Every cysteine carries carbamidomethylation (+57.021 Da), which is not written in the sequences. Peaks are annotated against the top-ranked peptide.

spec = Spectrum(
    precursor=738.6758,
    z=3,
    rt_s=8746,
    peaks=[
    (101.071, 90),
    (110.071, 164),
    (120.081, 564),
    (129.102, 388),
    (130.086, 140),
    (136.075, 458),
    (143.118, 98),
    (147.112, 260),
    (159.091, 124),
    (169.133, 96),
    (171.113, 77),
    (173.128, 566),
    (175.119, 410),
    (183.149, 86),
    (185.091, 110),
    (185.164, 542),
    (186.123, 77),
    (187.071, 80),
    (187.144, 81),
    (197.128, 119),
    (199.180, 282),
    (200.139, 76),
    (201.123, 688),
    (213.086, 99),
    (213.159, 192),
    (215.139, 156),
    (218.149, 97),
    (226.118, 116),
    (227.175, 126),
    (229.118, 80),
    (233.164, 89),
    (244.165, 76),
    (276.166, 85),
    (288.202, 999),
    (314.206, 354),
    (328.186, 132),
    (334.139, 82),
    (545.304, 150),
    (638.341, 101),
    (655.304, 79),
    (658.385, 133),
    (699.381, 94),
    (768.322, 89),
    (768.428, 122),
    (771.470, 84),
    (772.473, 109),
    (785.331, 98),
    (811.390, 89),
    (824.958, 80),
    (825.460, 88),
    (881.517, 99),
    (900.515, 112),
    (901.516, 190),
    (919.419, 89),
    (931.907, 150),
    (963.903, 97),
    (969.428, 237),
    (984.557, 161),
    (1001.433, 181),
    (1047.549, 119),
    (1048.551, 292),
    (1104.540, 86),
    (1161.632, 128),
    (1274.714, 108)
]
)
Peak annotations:
- y1, 175.119
- y2, 288.202
- y7, 811.390
- y13^2, 785.331
- y17^2, 1001.433
- b2, 213.159
- b3, 328.186
- y17-CH4SO^2, 969.428
- a2, 185.164
- internal DAF, 334.139
- F immonium, 120.081
- Y immonium, 136.075
Potential peptides: {"IVDAFVPLSEM(+15.99)FGYSTDLR, carrying a calcium ion in place of two protons (+37.947 Da) at an undetermined site": "uncertain"}

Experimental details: Experimental condition: organism: microbial mat metagenome (Epsilon- and Gammaproteobacteria); material: filamentous microbial biofilm; setting: shallow-water marine gas vent, about 3 m depth; extract: total protein, Laemmli buffer and urea, in-gel trypsin digest; method: label-free nanoLC-MS/MS, C18, Q Exactive HF, data-dependent acquisition. Cleavage enzyme: trypsin.